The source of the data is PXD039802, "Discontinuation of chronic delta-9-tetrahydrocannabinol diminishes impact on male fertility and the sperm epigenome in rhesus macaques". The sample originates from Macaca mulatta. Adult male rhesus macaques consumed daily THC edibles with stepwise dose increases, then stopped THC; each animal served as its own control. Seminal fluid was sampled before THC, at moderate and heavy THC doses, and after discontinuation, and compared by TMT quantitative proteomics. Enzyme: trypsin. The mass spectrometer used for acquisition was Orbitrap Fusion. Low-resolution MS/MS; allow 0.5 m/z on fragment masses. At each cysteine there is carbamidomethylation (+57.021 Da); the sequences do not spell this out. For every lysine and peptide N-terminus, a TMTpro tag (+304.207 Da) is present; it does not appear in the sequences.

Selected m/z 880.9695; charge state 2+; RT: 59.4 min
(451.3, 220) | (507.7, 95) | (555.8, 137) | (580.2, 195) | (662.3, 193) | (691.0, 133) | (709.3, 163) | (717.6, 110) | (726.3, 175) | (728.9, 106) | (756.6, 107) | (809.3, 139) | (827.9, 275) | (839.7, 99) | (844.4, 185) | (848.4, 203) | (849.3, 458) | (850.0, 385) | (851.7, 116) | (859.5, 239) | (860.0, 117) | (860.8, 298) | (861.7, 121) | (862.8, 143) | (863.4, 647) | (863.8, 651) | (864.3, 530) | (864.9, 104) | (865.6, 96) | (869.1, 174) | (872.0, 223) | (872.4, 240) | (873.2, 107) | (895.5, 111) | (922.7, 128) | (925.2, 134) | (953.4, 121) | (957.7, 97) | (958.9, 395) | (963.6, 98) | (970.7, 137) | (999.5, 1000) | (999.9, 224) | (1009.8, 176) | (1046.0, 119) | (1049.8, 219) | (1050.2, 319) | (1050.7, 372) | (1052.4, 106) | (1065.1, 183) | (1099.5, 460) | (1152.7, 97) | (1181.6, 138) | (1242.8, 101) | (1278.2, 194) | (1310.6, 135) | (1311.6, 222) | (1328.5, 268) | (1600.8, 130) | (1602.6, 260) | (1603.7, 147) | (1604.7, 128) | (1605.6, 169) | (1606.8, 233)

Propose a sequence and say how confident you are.
- QNDFGSVEEK - near certain, 99%

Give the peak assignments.
* 1099.5 = y7
* 849.3 = b5-NH3
* 1328.5 = y9
* 872.0 = parent-H2O^2
* 1311.6 = y9-NH3
* 451.3 = y1
* 848.4 = b5-H2O
* 580.2 = y2
* 662.3 = b3
* 709.3 = y3
* 809.3 = b4
* 1181.6 = b8
* 1310.6 = b9
* 953.4 = b6
* 895.5 = y5
* 1052.4 = b7

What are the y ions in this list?
y1, y2, y3, y5, y7 and y9.

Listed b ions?
b3, b4, b6, b7, b8 and b9.

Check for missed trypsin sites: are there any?
Zero.